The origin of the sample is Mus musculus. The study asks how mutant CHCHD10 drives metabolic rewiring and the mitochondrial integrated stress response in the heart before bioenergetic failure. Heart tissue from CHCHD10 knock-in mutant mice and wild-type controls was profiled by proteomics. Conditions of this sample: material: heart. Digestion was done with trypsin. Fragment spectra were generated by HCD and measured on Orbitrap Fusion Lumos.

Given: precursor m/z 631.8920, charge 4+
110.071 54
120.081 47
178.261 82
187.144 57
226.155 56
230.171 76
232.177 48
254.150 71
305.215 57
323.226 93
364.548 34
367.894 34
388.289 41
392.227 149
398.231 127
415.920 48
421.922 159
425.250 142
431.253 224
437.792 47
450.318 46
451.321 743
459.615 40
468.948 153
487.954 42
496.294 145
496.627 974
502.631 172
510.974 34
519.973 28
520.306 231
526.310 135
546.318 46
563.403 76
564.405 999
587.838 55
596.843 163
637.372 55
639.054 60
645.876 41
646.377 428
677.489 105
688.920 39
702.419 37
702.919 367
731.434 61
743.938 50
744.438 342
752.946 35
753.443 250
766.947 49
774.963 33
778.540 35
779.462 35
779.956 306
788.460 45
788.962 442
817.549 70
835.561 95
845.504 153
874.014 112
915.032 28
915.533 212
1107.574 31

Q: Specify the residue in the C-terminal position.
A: That is lysine (K).

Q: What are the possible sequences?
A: [TMTpro]-K[TMTpro]HGC[Carbamidomethyl]TVLTALGTILK[TMTpro] (99%)

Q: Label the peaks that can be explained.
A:
564.405: y2
451.321: y1
788.962: b9^2+
646.377: b6^2+
702.919: b7^2+
744.438: b8-H2O^2+
779.956: b9-H2O^2+
753.443: b8^2+
431.253: b6^3+
915.533: b12-H2O^2+
502.631: b8^3+
596.843: b5^2+
468.948: b7^3+
845.504: b10^2+
526.310: b9^3+
398.231: b5^3+
874.014: b11^2+
677.489: y3
835.561: y5
817.549: y5-H2O
305.215: tag ion
587.838: b5-H2O^2+
637.372: b6-H2O^2+
110.071: imm(H)
437.792: b2^2+
546.318: b4^2+
778.540: y4
364.548: b4^3+

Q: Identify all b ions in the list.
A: b2, b4, b5, b6, b7, b8, b9, b10 and b11.